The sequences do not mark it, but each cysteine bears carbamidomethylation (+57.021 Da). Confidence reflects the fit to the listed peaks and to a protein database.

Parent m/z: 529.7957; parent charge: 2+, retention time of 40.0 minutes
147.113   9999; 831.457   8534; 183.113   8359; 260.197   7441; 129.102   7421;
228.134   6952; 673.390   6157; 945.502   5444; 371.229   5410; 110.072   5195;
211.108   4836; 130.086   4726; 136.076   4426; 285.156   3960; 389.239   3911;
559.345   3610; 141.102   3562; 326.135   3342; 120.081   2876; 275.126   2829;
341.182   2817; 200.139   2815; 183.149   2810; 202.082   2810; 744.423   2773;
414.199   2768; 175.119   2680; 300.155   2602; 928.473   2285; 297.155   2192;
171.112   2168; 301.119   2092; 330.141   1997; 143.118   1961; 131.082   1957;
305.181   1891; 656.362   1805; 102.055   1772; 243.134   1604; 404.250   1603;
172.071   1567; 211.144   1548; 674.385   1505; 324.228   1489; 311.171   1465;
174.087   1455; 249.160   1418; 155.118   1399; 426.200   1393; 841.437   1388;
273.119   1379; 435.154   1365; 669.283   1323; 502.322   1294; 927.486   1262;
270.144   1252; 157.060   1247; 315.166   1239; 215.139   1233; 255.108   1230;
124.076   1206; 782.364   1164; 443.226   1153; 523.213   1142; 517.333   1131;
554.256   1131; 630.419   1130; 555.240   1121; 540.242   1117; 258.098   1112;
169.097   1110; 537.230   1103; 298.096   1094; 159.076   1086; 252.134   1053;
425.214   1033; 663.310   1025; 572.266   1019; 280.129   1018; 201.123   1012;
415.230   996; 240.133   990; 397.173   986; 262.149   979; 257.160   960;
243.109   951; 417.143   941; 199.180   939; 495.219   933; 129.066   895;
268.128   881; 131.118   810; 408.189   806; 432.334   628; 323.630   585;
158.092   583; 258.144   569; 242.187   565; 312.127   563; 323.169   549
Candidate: INSANGLEIK (0.99)
Mass error: +0.1 ppm
Explained intensity: 50%
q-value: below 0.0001
Protein: Limbic system-associated membrane protein (Lsamp, Q8BLK3)
Residues: 258-267
Stretches of unproven order: none
Annotated peaks: 147.113 y1, 260.197 y2, 389.239 y3, 502.322 y4, 559.345 y5, 673.390 y6, 744.423 y7, 831.457 y8, 945.502 y9, 228.134 b2, 315.166 b3, 129.102 y1-H2O, 130.086 y1-NH3, 242.187 y2-H2O, 371.229 y3-H2O, 656.362 y6-NH3, 927.486 y9-H2O, 928.473 y9-NH3, 211.108 b2-NH3, 297.155 b3-H2O, 540.242 b6-NH3, 782.364 b8-NH3, 200.139 a2, 243.109 ANG internal, 255.108 NSA-H2O internal, 273.119 NSA internal, 285.156 NGL internal, 300.155 GLE internal, 330.141 SANG internal, 414.199 NGLE internal, 102.055 imm(E)

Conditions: Sample from Mus musculus. Sample conditions: strain: C57BL/6J; material: hippocampus; time: 7 days after status epilepticus induction. Proteins were proteolysed with trypsin. Mass spectrometer: Q Exactive.